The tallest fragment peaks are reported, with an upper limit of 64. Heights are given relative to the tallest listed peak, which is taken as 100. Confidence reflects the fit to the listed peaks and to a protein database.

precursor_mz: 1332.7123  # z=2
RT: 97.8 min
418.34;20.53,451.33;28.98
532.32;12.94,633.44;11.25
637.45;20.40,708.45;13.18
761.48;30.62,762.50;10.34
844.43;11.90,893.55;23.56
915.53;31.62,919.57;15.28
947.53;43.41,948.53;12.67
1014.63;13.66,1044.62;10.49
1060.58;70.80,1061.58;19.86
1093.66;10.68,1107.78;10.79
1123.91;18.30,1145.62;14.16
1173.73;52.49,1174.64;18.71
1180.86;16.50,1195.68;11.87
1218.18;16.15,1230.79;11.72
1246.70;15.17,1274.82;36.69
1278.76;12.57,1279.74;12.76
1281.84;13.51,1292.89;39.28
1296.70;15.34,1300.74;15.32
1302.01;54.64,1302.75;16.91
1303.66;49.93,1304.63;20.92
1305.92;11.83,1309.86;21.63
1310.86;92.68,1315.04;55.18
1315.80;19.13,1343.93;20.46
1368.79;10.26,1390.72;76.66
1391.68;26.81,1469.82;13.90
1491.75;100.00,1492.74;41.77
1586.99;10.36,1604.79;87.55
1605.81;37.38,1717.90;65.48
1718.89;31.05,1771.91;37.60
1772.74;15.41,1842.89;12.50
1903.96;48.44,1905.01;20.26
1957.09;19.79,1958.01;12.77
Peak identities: y1 +K[TMTpro] = 451.33, y2 +W = 637.45, y3 +A = 708.45, y5 +AN = 893.55, y6 +E[Cation:Na] = 1044.62, y7 +T = 1145.62, y8 +T = 1246.70, y9 +G = 1303.66, y10 +S = 1390.72, y11 +T = 1491.75, y12 +L = 1604.79, y13 +L = 1717.90, y14 +W = 1903.96, b1 +[TMTpro]-I = 418.34, b2 +N = 532.32, b3 +T = 633.44, b4 +Q = 761.48, b5 +W = 947.53, b6 +L = 1060.58, b7 +L = 1173.73, b8 +T = 1274.82, b13 = 1771.91, b14 +A = 1842.89, b15 +N = 1957.09, a5 = 919.57, b4 M+1 = 762.50, b5 M+1 = 948.53, b6 M+1 = 1061.58, b7 M+1 = 1174.64, y9 M+1 = 1304.63, y10 M+1 = 1391.68, y11 M+1 = 1492.74, y12 M+1 = 1605.81, y13 M+1 = 1718.89, b13 M+1 = 1772.74, y14 M+1 = 1905.01, b15 M+1 = 1958.01
Top candidate: [TMTpro]-INTQWLLTSGTTEANAWK[TMTpro] + a sodium ion in place of a proton (+21.982 Da) (site open) (90%)
Measured neutral mass: 2663.410 Da

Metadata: The sample was obtained from Homo sapiens. Sample conditions: strain: HEK293T; material: cultured cells; extract: AHA-labelled newly synthesized proteins, streptavidin enrichment. Digestion enzyme: trypsin. Instrument used: Orbitrap Fusion Lumos. Fragmentation used: CID. Fragments were measured at unit resolution, so match them within 0.5 m/z.